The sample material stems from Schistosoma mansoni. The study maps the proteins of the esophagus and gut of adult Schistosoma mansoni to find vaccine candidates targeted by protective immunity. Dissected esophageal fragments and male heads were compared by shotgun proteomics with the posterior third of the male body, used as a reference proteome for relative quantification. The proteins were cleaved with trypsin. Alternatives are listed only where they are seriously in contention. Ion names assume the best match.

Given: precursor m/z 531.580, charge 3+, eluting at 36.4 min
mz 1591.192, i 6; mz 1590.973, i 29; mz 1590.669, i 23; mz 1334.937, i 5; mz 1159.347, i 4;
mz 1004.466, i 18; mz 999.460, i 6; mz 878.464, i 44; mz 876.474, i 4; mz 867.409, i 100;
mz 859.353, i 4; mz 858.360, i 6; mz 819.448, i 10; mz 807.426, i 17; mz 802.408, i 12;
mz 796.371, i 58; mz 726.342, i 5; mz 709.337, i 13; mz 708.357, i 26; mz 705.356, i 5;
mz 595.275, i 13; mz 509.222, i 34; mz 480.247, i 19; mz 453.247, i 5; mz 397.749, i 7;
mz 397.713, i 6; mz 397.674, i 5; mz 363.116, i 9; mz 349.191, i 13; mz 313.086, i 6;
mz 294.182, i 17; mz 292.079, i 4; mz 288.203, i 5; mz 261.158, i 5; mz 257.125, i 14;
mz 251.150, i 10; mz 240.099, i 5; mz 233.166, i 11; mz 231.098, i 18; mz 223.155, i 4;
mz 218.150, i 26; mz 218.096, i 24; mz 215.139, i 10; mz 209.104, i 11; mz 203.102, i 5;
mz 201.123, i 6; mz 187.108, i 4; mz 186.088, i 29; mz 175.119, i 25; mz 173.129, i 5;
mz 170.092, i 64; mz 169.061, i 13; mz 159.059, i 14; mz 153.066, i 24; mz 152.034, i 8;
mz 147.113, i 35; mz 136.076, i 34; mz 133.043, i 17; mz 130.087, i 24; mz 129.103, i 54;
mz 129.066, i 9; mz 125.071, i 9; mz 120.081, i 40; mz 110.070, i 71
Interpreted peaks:
147.113  y1 +K
218.150  y2 +A
349.191  y3 +M
509.222  y4 +C[Carbamidomethyl]
709.337  y6 +SI
796.371  y7 +S
867.409  y8 +A
1004.466  y9 +H
129.103  y1-H2O
130.087  y1-NH3
201.123  y2-NH3
218.096  a2
363.116  C[Carbamidomethyl]MA internal
110.070  immonium H
133.043  immonium C(cam)
Assignment: NMTELHASSIC[Carbamidomethyl]MAK, firm
Explained intensity: 43%
Bonds covered: 8 of 13
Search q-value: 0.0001
Protein: Phosphorylase b kinase regulatory subunit (A0A3Q0KRG1)
Protein's organism: Schistosoma mansoni
Neutral mass: 1591.718 Da
Stretches of unproven order: N1-L5, S9-I10